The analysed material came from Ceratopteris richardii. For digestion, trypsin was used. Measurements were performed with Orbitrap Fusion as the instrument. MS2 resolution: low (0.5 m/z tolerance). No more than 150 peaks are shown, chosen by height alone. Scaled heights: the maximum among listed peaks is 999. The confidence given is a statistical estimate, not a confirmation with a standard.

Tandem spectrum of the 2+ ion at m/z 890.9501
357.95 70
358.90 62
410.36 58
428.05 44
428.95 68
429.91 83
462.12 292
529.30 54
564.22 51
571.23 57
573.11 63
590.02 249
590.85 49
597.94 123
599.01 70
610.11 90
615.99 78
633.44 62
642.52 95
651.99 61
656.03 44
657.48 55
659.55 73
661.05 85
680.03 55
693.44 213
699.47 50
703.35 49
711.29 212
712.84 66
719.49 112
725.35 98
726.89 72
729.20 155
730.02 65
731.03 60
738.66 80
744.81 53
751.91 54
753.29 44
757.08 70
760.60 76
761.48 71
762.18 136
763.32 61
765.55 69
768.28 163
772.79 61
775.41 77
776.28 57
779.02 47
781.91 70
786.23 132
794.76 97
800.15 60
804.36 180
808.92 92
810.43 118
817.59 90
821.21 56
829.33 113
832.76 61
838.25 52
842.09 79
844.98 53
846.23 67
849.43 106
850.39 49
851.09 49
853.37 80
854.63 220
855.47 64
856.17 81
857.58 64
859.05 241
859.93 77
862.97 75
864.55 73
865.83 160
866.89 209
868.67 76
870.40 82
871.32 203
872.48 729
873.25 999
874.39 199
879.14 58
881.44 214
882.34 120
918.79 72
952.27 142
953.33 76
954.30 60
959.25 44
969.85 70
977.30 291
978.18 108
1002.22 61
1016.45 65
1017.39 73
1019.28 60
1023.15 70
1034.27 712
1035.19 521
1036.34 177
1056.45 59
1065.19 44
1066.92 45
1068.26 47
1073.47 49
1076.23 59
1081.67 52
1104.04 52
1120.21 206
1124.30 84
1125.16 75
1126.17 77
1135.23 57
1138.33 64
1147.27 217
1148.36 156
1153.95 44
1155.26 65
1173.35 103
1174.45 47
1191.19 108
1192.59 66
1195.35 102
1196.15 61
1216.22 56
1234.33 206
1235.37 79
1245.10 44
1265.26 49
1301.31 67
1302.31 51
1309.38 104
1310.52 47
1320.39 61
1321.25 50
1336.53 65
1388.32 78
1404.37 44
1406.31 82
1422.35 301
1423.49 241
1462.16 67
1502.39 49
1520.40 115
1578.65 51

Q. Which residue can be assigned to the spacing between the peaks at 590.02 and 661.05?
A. The gap equals 71.03 and corresponds to alanine (A), which has a residue mass of 71.04.

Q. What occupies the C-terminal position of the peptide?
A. Lysine, i.e. K.

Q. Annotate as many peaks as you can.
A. {"462.12": "y4", "590.02": "y5", "661.05": "y6", "762.18": "y7", "977.30": "y9", "1034.27": "y10", "1147.27": "y11", "1234.33": "y12", "1422.35": "y14", "768.28": "y15^2+", "1019.28": "b11", "1120.21": "b12", "1191.19": "b13", "1406.31": "b15", "357.95": "y3-NH3", "959.25": "y9-H2O", "428.05": "b5-H2O", "615.99": "b7-H2O", "729.20": "b8-H2O", "786.23": "b9-H2O", "1002.22": "b11-NH3", "1173.35": "b13-H2O", "1301.31": "b14-H2O", "1388.32": "b15-H2O", "1502.39": "b16-NH3", "873.25": "b10-H2O or y8-NH3", "590.85": "y5 13C", "730.02": "b8-H2O 13C", "763.32": "y7 13C", "978.18": "y9 13C", "1035.19": "y10 13C", "1148.36": "y11 13C", "1174.45": "b13-H2O 13C", "1235.37": "y12 13C", "1423.49": "y14 13C"}

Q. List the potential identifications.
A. SSAISTSIGSQTAQSLDK
Estimated probability: 99%

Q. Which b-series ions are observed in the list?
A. b11, b12, b13 and b15.

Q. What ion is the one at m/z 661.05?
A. What appears at m/z 661.05 is y6, namely the last 6 residues (AQSLDK), charge 1+.

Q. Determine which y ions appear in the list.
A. y4, y5, y6, y7, y9, y10, y11, y12, y14 and y15.

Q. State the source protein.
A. MACPF domain-containing protein (KP509_30G052000, A0A8T2R471), residues 129 to 146.